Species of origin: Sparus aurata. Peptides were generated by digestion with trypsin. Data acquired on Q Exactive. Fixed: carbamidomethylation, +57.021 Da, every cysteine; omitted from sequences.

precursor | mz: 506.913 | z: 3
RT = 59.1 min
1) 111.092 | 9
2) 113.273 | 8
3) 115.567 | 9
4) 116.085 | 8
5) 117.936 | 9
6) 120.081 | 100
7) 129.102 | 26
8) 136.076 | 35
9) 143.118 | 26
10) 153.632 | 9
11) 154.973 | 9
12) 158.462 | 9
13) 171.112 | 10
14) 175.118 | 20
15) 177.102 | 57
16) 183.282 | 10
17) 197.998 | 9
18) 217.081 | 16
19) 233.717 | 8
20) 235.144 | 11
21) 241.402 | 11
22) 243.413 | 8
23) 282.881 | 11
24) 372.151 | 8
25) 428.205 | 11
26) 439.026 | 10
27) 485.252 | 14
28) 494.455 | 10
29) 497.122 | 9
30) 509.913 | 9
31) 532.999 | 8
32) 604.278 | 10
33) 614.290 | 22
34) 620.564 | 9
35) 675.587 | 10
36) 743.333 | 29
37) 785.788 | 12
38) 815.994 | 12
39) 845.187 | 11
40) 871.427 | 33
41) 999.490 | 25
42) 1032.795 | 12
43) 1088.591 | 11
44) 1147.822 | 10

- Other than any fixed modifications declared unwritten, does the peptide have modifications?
  No, none to report.

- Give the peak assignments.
  120.081: imm. F
177.102: a2
136.076: imm. Y
871.427: y6
743.333: y5
999.490: y7
614.290: y4
175.118: y1
217.081: internal TD
485.252: y3

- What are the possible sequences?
  * GFTDVQKEEYFR (near certain)

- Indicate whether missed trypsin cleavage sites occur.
  After K7; 1 in total.

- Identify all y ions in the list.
  y1, y3, y4, y5, y6 and y7.

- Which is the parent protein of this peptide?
  NACHT domain-containing protein (A0A671YAD9), residues 337 to 348; the same sequence is also encoded elsewhere (other genes: 187).